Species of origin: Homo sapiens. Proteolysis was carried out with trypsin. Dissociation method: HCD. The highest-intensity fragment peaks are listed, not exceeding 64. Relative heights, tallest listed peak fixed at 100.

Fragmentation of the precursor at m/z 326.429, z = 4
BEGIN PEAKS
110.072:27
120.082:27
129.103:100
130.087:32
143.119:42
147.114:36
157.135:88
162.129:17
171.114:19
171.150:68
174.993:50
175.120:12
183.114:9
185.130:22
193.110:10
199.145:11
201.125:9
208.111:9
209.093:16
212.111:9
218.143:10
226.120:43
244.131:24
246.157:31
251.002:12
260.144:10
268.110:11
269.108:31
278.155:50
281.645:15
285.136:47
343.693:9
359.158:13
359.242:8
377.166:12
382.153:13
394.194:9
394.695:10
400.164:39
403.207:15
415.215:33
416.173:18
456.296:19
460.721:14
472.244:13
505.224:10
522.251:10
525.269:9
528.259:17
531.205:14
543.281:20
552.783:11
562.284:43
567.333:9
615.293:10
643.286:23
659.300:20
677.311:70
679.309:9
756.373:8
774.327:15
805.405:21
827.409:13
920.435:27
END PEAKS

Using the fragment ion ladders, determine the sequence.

Precursor at m/z 326.429 and 4+, hence neutral mass 1301.687 Da.

y ions read from the C-terminal end; the starting point is water plus a proton (19.018):
y1 147.114: +128.096 = K
y2 278.155: +131.041 = M
y3 415.215: +137.060 = H
y4 562.284: +147.069 = F
y5 677.311: +115.027 = maybe D
y6 805.405: +128.094 = K
y7 920.435: +115.030 = D
Going from the last y ion to the whole peptide (MH+): 382.26 = an unresolved gap

Combined: (382.26 Da)DK(115.027 Da)FHMK. These steps give only the mass of each gap.

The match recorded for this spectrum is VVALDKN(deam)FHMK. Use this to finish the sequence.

VVAL accounts for the 382.26 gap (calc. 382.258).
N(deam) accounts for the 115.027 gap (calc. 115.027).
Its calculated mass is 1301.680 Da, and the precursor gives 1301.687.

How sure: confident, 99%
Identified fragments: 129.103 is y1-H2O, 677.311 is y5, 171.150 is a2, 278.155 is y2, 562.284 is y4, 400.164 is N(deam)FH internal, 147.114 is y1, 415.215 is y3, 130.087 is y1-NH3, 120.082 is Imm-F, 920.435 is y7, 110.072 is Imm-H, 805.405 is y6, 528.259 is KN(deam)FH internal, 403.207 is y6^2, 281.645 is y4^2, 460.721 is y7^2, 531.205 is N(deam)FHM internal, 472.244 is LDKN(deam) internal, 359.158 is DKN(deam) internal, 552.783 is y9^2, 199.145 is b2, 260.144 is y2-H2O, 394.695 is y6-NH3^2, 208.111 is y3^2